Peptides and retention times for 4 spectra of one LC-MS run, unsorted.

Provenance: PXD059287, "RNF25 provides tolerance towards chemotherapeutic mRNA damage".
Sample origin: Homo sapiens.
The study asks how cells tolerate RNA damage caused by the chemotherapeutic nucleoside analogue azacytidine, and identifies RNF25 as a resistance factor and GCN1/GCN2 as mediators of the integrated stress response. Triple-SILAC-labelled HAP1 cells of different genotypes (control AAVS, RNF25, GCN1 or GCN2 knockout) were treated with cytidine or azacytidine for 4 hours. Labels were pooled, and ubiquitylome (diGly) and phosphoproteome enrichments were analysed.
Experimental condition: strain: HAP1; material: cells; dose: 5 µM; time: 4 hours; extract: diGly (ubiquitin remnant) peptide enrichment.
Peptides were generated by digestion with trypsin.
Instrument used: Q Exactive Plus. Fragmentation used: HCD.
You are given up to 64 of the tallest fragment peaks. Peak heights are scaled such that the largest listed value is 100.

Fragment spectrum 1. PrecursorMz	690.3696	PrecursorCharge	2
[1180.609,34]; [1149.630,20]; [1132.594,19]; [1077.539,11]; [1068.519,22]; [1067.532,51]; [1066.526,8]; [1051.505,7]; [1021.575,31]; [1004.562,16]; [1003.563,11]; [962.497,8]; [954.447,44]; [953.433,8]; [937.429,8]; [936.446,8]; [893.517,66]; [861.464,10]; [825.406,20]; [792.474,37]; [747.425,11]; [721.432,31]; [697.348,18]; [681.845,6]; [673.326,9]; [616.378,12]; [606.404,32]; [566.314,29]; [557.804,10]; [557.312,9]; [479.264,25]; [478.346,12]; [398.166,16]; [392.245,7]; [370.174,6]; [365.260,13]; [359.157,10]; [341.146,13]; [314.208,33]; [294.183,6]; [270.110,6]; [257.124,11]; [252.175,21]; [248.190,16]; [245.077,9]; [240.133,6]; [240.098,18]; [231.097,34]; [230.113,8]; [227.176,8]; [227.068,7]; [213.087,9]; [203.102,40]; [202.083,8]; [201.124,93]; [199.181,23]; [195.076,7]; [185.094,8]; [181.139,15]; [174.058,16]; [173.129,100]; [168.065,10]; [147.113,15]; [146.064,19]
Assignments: 181.139 = y1, 252.175 = y2, 365.260 = y3, 478.346 = y4, 606.404 = y5, 721.432 = y6, 792.474 = y7, 893.517 = y8, 1021.575 = y9, 1149.630 = y10, 231.097 = b2, 359.157 = b3, 1003.563 = y9-18, 1004.562 = y9-17, 1132.594 = y10-17, 566.314 = y10-18^2, 213.087 = b2-18, 341.146 = b3-18, 203.102 = a2, 681.845 = p-17^2
What it could be:
* TEQQTADQLLAR(+6), very high, 99%
RT (min): 39.9

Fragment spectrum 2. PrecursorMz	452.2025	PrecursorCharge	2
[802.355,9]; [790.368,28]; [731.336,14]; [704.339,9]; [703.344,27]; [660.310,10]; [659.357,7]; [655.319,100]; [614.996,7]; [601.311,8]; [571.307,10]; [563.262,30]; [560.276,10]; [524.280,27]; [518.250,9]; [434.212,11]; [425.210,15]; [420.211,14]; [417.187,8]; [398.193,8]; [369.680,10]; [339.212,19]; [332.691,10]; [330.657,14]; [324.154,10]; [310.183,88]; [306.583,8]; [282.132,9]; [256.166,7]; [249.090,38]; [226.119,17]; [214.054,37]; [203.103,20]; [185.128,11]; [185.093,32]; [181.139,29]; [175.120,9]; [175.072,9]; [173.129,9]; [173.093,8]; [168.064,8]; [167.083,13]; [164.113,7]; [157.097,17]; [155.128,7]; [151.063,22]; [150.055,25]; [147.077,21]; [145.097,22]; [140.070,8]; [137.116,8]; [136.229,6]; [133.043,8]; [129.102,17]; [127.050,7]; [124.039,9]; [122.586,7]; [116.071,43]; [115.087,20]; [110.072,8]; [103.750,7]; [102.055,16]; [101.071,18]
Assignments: 181.139 = y1, 310.183 = y2, 425.210 = y3, 524.280 = y4, 655.319 = y5, 802.355 = y6, 249.090 = b2, 164.113 = y1-17, 185.093 = b2-64, 102.055 = imm E
What it could be:
* TM(ox)MVDER(+6), very high, 99%
RT (min): 20.1

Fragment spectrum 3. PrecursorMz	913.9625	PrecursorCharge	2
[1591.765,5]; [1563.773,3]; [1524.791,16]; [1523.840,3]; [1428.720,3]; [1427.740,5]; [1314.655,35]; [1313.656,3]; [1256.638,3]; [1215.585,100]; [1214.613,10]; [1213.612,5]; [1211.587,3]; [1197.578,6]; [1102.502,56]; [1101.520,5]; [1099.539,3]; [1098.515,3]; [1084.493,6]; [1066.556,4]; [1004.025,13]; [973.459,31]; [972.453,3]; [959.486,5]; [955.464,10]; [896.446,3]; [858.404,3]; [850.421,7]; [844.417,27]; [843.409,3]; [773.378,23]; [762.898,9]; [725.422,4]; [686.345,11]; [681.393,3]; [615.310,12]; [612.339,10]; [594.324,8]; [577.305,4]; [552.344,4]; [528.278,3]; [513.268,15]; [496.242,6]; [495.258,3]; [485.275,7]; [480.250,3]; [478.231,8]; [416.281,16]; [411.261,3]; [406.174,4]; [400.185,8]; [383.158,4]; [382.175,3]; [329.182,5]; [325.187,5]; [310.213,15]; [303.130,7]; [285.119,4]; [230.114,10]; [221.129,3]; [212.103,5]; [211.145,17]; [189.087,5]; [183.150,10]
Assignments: 329.182 = y3, 528.278 = y5, 615.310 = y6, 686.345 = y7, 773.378 = y8, 844.417 = y9, 973.459 = y10, 1102.502 = y11, 1215.585 = y12, 1314.655 = y13, 1427.740 = y14, 1524.791 = y15, 762.898 = y15^2, 189.087 = b2, 303.130 = b3, 400.185 = b4, 513.268 = b5, 612.339 = b6, 725.422 = b7, 478.231 = y10-18^2, 1084.493 = y11-18, 1197.578 = y12-18, 285.119 = b3-18, 382.175 = b4-18, 383.158 = b4-17, 495.258 = b5-18, 496.242 = b5-17, 594.324 = b6-18, 485.275 = a5, 183.150 = int. PL-28, 211.145 = int. PL, 212.103 = int. NP, 230.114 = int. ASA, 310.213 = int. PLV, 325.187 = int. NPL, 552.344 = int. PLVLE
What it could be:
* TSNPLVLEEASASQAGSR(+10), very high, 99%
RT (min): 48.6

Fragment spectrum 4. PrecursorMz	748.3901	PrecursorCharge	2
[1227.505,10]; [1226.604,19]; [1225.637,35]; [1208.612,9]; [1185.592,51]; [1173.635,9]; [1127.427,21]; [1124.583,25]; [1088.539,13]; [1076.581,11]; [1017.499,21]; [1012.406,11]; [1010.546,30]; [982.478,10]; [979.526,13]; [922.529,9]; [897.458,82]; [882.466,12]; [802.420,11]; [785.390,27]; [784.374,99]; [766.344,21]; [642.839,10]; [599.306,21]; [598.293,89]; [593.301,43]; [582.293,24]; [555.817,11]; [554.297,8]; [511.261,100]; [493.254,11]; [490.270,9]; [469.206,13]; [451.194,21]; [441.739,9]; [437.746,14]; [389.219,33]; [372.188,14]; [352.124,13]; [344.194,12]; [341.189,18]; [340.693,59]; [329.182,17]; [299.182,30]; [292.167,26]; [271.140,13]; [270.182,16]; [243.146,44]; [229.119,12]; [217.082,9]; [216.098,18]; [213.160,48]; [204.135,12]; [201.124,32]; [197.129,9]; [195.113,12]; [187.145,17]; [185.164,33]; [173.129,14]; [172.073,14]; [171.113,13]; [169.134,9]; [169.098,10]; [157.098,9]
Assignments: 299.182 = y3, 511.261 = y5, 598.293 = y6, 784.374 = y7, 897.458 = y8, 1010.546 = y9, 1124.583 = y10, 1225.637 = y11, 172.073 = b3, 271.140 = b4, 372.188 = b5, 493.254 = y5-18, 1208.612 = y11-17, 469.206 = b6-17, 582.293 = b7-17, 243.146 = a4, 344.194 = a5, 157.098 = int. GV, 173.129 = int. VT-28, 201.124 = int. VT, 216.098 = int. TN, 329.182 = int. TNL
What it could be:
* GGGVTNLLWSPDGSK(+8), very high, 99%
RT (min): 60.3